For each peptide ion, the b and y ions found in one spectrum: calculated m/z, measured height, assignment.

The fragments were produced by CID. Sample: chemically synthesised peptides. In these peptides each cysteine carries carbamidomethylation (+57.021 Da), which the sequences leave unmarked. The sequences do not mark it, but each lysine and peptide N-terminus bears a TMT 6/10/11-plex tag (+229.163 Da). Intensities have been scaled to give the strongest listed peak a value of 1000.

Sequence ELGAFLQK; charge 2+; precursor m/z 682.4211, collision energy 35
359.213 640 b1
376.276 1000 y1
382.747 20 y4²⁺
418.266 20 y5²⁺
446.776 20 y6²⁺
472.297 480 b2
503.318 70 y7²⁺
504.334 430 y2
529.318 300 b3
600.355 680 b4
617.418 640 y3
747.424 480 b5
764.487 400 y4
835.524 270 y5
860.508 390 b6
892.545 680 y6
988.567 450 b7
1005.629 660 y7

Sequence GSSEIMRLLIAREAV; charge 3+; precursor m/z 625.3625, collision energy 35
374.224 48 b2
461.256 143 b3
474.267 95 y4
495.766 286 b7²⁺
520.832 95 y9²⁺
545.304 238 y5
552.308 190 b8²⁺
586.353 619 y10²⁺
590.298 905 b4
608.850 333 b9²⁺
642.895 1000 y11²⁺
658.388 333 y6
665.392 524 b10²⁺
700.910 238 b11²⁺
703.382 428 b5
750.932 48 y13²⁺
771.472 428 y7
794.448 95 y14²⁺
834.423 428 b6
884.556 333 y8

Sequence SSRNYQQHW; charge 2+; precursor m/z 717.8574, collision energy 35
299.640 10 y4²⁺
317.202 10 b1
342.156 120 y2
419.224 10 b5²⁺
470.215 30 y3
483.254 50 b6²⁺
516.244 50 y7²⁺
547.283 210 b7²⁺
560.335 60 b3
598.273 50 y4
615.812 1000 b8²⁺
674.378 190 b4
761.337 10 y5
837.442 20 b5
875.379 20 y6
965.500 90 b6
1031.481 50 y7
1093.559 240 b7
1118.513 20 y8

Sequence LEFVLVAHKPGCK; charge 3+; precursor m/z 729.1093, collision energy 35
343.254 60 b1
345.694 20 y4²⁺
376.276 90 y1
472.297 80 b2
524.323 190 y5²⁺
536.306 40 y2
569.845 30 b8²⁺
592.852 130 y6²⁺
593.328 100 y3
619.365 80 b3
628.371 140 y7²⁺
677.905 120 y8²⁺
690.381 1000 y4
718.434 120 b4
734.447 90 y9²⁺
748.474 590 b9²⁺
783.981 40 y10²⁺
797.000 30 b10²⁺
825.511 40 b11²⁺
831.518 150 b5
857.516 110 y11²⁺
905.526 20 b12²⁺
922.037 110 y12²⁺
930.586 150 b6
1001.623 160 b7
1047.639 60 y5
1138.682 40 b8
1184.697 30 y6
1255.734 30 y7
1495.940 10 b9

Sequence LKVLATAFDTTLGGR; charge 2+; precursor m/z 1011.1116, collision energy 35
343.254 40 b1
402.246 30 y4
503.294 30 y5
555.283 20 y11²⁺
578.397 70 b7²⁺
604.341 1000 y6
651.931 40 b8²⁺
700.512 360 b2
709.445 210 b9²⁺
719.368 70 y7
759.968 80 b10²⁺
799.581 300 b3
810.492 80 b11²⁺
839.988 220 y14²⁺
866.437 90 y8
895.545 50 b13²⁺
912.665 260 b4
924.056 50 b14²⁺
937.474 110 y9
983.702 260 b5
1038.521 160 y10
1084.749 130 b6
1109.559 240 y11
1155.786 80 b7
1222.643 270 y12
1302.855 100 b8
1321.711 250 y13
1417.882 990 b9
1518.930 40 b10
1619.977 30 b11
1678.969 100 y14
1733.061 20 b12
1790.083 10 b13
1847.104 50 b14

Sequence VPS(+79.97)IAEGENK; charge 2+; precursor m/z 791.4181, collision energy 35
329.239 1000 b1
376.276 510 y1
403.216 10 y5²⁺
426.291 10 b2
438.735 10 y6²⁺
490.319 230 y2
495.277 320 y7²⁺
578.776 210 y8²⁺
593.290 60 b3
619.361 120 y3
627.302 160 y9²⁺
676.383 490 y4
706.374 430 b4
777.411 330 b5
805.425 110 y5
876.462 470 y6
906.453 250 b6
963.475 40 b7
989.547 400 y7
1092.518 90 b8
1156.545 800 y8
1206.561 120 b9
1253.598 760 y9